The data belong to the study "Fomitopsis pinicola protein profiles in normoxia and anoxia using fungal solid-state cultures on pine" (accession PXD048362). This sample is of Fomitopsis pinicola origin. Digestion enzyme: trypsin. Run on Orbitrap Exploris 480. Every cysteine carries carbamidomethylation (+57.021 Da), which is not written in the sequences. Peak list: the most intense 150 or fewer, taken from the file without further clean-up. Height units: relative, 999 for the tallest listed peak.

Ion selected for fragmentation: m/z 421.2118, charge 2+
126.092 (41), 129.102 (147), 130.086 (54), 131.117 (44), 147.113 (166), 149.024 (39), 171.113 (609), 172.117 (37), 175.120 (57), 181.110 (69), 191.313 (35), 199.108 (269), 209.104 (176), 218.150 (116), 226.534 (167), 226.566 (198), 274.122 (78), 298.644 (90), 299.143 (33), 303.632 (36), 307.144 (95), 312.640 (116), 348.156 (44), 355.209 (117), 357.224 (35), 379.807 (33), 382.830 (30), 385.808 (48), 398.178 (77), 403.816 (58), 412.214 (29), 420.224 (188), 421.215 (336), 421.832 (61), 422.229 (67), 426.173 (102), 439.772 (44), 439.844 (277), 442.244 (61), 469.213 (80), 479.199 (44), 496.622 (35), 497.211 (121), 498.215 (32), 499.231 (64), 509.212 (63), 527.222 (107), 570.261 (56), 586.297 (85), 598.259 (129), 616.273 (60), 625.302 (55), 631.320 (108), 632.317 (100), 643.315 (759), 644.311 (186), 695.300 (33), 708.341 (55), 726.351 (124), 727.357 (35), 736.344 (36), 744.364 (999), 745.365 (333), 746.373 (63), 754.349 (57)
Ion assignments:
744.364 → y8
643.315 → y7
171.113 → a2
421.215 → p^2
745.365 → y8 isotope
199.108 → b2
209.104 → internal-HA
147.113 → y1
129.102 → y1-H2O
726.351 → y8-H2O
355.209 → y3
312.640 → b7^2
218.150 → y2
586.297 → y6
181.110 → internal-HA-CO
746.373 → y8 2nd isotope
442.244 → y4
625.302 → y7-H2O
130.086 → y1-NH3
348.156 → b8^2
172.117 → a2 isotope
303.632 → b7-H2O^2
727.357 → y8-H2O isotope
Proposed sequence: PTGGSSHAK
Estimated confidence: very strong, 99%
Modified residues: none
Chemical formula: C34H56N12O13
Calculated monoisotopic mass: 840.4090 Da
Error: +0.1 ppm
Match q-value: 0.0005
Protein match: 40S ribosomal protein S23 (DAEQUDRAFT_723897, A0A165SCQ0)
Stretches of unproven order: G4-S5